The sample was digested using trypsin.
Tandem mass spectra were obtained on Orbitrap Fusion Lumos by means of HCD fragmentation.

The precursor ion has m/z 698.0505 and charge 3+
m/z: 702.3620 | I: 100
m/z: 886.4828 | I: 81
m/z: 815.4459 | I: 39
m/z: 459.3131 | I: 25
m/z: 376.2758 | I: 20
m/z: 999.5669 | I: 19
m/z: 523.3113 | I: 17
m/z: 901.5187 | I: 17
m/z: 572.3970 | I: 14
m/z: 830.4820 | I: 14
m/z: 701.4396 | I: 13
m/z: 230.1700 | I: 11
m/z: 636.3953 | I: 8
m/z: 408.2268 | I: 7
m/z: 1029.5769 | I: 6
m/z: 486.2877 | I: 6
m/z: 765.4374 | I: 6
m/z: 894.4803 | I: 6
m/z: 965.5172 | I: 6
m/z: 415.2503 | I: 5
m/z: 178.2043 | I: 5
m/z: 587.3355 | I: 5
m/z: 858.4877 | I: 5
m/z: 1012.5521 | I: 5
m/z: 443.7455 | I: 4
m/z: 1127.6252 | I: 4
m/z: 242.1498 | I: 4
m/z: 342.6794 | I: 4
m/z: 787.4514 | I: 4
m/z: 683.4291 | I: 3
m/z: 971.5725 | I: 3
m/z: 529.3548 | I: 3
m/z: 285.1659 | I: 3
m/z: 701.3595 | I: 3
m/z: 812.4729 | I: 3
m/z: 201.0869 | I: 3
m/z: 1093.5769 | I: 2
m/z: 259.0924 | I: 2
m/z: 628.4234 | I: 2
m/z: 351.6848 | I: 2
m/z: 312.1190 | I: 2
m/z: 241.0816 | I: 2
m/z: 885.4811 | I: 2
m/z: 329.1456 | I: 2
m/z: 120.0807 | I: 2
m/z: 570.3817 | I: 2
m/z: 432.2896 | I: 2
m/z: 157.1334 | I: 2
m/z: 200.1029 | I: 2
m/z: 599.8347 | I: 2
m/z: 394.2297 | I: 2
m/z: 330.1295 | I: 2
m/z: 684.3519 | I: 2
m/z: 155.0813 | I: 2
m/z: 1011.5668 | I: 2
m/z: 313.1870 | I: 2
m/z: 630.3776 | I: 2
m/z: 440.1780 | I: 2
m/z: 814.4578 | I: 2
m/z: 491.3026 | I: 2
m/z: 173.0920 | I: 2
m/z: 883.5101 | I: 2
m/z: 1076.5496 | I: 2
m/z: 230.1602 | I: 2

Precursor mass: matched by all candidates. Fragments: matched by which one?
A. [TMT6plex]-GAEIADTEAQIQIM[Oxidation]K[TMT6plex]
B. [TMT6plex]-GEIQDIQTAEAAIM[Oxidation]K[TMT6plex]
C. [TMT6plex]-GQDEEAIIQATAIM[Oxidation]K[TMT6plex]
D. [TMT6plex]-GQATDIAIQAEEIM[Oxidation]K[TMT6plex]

D, peptide [TMT6plex]-GQATDIAIQAEEIM[Oxidation]K[TMT6plex].

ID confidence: firm
Ion assignments: 155.0813 = AT-H2O internal, 173.0920 = AT internal, 200.1029 = QA internal, 201.0869 = AE internal, 230.1700 = tag ion, 241.0816 = EE-H2O internal, 242.1498 = IQ internal, 259.0924 = EE internal, 312.1190 = AEE-H2O internal, 313.1870 = AIQ internal, 329.1456 = QAE internal, 330.1295 = AEE internal, 376.2758 = y1, 415.2503 = b2, 459.3131 = y2-CH4SO, 486.2877 = b3, 523.3113 = y2, 572.3970 = y3-CH4SO, 587.3355 = b4, 636.3953 = y3, 684.3519 = b5-H2O, 701.4396 = y4-CH4SO, 702.3620 = b5, 765.4374 = y4, 787.4514 = a6, 815.4459 = b6, 830.4820 = y5-CH4SO, 858.4877 = a7, 886.4828 = b7, 894.4803 = y5, 901.5187 = y6-CH4SO, 965.5172 = y6, 971.5725 = a8, 999.5669 = b8, 1029.5769 = y7-CH4SO, 1076.5496 = y7-NH3, 1093.5769 = y7, 1127.6252 = b9